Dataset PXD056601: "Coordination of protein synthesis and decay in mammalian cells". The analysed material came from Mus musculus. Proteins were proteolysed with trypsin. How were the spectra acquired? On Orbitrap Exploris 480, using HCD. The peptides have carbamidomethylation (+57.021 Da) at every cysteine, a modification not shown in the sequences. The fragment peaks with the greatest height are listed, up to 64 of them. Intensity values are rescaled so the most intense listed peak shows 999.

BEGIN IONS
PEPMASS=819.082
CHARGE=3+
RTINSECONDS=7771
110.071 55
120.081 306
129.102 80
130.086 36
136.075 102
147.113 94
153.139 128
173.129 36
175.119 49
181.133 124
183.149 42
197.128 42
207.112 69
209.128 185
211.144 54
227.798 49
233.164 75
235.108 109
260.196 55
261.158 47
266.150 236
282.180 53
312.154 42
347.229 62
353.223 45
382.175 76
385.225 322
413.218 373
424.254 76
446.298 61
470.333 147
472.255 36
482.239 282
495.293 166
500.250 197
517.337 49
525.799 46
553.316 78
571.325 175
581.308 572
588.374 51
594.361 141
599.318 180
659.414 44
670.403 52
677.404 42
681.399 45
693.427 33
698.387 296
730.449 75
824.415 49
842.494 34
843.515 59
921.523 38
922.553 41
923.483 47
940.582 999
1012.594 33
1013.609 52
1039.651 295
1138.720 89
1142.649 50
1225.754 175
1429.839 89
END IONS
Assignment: ELQFNYIPVDAEIVSIDTFNK
ID confidence: 0.60
Competing matches: none
Observed mass: 2454.224 Da
Peak annotations:
ion	m/z
y(1)+	147.113
y(2)+	261.158
y(7)+	824.415
y(8)+	923.483
y(1)-H2O+	129.102
y(1)-NH3+	130.086
b(4)-H2O+	500.250
imm. F	120.081
imm. Y	136.075